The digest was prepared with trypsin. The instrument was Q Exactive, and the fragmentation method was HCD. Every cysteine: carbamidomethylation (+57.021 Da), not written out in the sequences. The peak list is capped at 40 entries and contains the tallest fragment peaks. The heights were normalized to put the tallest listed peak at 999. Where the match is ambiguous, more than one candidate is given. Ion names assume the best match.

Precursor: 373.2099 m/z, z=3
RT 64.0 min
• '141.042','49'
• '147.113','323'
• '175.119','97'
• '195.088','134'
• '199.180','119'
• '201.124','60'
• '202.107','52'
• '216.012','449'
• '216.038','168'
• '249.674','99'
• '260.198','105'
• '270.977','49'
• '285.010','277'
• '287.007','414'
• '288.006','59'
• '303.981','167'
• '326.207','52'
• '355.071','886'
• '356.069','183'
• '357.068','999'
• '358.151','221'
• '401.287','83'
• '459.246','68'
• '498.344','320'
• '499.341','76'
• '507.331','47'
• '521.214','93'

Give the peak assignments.
175.119 = y1 +R, 401.287 = y3 +LL, 498.344 = y4 +P, 249.674 = y4^2, 195.088 = b2 +GH, 358.151 = b3 +Y, 521.214 = b4 +Y

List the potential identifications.
GHYYVPLLR
Match confidence: 99%

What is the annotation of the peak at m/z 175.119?
m/z 175.119: y1, the last residue (R), charge 1+.

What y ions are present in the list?
y1, y3 and y4.